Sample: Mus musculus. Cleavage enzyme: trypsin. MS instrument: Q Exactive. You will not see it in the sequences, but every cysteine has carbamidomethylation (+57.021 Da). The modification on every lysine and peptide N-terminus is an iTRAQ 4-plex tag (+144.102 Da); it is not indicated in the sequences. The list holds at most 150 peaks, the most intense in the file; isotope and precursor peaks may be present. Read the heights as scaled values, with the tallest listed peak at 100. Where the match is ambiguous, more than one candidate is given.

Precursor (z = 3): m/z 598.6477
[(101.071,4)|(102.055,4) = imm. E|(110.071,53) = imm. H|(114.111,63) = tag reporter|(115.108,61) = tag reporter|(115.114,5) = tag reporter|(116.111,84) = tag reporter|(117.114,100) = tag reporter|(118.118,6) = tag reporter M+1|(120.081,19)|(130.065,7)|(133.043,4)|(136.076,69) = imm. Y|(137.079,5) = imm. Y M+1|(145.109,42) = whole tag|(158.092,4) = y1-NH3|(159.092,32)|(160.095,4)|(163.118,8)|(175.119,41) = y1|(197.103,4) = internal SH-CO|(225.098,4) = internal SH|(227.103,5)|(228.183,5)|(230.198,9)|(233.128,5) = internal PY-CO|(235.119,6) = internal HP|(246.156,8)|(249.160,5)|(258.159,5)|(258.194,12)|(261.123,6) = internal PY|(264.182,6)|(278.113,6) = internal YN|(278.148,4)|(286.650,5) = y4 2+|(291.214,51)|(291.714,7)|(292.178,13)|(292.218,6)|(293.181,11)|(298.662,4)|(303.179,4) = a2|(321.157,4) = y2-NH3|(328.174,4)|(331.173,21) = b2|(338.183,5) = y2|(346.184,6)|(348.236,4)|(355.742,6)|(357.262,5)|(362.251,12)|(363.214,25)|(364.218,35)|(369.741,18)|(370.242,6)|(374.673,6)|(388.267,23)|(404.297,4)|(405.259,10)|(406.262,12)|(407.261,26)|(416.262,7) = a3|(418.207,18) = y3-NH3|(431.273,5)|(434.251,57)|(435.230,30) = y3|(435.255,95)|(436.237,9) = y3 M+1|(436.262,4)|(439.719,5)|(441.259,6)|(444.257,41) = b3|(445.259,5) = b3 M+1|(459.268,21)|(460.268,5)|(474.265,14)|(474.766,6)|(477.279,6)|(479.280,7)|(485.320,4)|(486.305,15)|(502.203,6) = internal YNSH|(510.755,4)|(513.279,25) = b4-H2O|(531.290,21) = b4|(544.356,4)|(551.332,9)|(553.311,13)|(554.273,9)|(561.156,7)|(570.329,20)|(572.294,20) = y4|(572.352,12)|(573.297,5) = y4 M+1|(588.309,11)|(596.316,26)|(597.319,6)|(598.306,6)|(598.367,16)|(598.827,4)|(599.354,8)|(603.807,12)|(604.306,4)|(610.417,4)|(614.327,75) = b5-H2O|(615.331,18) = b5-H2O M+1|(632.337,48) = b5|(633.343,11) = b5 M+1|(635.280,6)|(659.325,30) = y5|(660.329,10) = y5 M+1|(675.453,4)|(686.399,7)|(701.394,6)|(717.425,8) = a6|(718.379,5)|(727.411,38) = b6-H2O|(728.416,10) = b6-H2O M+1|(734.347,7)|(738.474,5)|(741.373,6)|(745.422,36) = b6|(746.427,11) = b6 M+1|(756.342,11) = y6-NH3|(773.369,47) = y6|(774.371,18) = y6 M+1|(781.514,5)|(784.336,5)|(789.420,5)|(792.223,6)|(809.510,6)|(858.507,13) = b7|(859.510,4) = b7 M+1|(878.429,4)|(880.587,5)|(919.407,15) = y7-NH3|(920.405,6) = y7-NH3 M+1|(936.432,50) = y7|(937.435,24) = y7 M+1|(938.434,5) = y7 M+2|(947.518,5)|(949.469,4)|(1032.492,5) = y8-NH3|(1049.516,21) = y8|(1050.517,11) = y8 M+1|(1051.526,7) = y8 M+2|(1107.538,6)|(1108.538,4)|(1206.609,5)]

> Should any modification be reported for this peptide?
No, none to report.

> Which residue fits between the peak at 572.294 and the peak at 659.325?
Observed 87.031, residue mass 87.032, matched to serine (S).

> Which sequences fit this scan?
GELSTLLYNSHPYR
Confidence: 0.99